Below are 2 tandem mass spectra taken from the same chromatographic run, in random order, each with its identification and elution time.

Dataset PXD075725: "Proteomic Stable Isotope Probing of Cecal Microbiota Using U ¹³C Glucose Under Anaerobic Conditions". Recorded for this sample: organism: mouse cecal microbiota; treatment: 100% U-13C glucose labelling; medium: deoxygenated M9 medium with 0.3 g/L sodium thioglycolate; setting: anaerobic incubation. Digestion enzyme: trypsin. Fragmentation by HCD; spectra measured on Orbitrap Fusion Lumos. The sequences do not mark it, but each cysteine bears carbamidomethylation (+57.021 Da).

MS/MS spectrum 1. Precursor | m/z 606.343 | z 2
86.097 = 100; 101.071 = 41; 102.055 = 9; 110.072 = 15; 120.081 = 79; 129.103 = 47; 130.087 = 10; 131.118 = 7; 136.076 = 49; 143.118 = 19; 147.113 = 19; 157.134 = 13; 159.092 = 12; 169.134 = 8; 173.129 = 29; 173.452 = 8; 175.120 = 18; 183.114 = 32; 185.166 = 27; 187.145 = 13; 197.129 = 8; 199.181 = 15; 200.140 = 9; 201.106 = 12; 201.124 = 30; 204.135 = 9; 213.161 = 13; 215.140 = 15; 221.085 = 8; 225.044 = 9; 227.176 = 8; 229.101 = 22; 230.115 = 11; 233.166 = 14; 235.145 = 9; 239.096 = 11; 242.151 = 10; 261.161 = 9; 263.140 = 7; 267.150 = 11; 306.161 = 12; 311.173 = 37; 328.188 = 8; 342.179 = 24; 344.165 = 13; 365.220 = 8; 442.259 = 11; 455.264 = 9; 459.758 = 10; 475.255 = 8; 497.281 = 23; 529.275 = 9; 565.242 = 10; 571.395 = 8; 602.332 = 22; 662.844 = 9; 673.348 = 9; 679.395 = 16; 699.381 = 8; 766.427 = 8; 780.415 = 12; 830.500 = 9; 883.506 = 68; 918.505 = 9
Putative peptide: VTQPAIFLHSV
Confidence: 0.99
Peak assignments: {"y3": 342.18, "y4": 455.26, "y5": 602.33, "y8": 883.51, "y8^2+": 442.26, "b2": 201.12, "b2-H2O": 183.11, "b3-H2O": 311.17, "a2": 173.13, "internal-TQ": 230.12, "internal-IF-CO": 233.17, "internal-IF": 261.16, "internal-PAIFLH": 679.40, "imm(L/I)": 86.10, "imm(Q)": 101.07, "imm(H)": 110.07, "imm(F)": 120.08}
Elution time: 51.1 minutes

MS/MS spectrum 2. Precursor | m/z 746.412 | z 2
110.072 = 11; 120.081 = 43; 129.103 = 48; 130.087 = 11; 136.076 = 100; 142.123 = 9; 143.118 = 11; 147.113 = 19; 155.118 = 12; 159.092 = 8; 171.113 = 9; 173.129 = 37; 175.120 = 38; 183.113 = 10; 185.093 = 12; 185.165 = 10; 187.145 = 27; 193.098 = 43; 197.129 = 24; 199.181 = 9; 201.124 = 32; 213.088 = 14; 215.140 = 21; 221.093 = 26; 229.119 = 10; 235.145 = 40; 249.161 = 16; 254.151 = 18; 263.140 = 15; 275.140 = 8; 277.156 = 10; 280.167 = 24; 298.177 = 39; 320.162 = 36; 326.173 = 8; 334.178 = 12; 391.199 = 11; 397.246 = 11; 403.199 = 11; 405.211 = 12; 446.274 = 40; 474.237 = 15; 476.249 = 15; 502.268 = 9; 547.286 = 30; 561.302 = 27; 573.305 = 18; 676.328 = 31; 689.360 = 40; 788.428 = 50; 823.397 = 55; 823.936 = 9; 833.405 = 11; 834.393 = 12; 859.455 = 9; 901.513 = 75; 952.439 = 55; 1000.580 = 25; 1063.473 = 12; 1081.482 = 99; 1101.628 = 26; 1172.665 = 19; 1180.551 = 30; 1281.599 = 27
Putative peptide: GYVATVLVQN(deam)GTLR
Confidence: 0.99
Peak assignments: {"y1": 175.12, "y4": 446.27, "y5": 561.30, "y6": 689.36, "y7": 788.43, "y8": 901.51, "y9": 1000.58, "y10": 1101.63, "y11": 1172.67, "b2": 221.09, "b3": 320.16, "b4": 391.20, "b5-H2O": 474.24, "b6-H2O": 573.31, "a2": 193.10, "internal-YVA": 334.18, "imm(Y)": 136.08}
Elution time: 48.4 minutes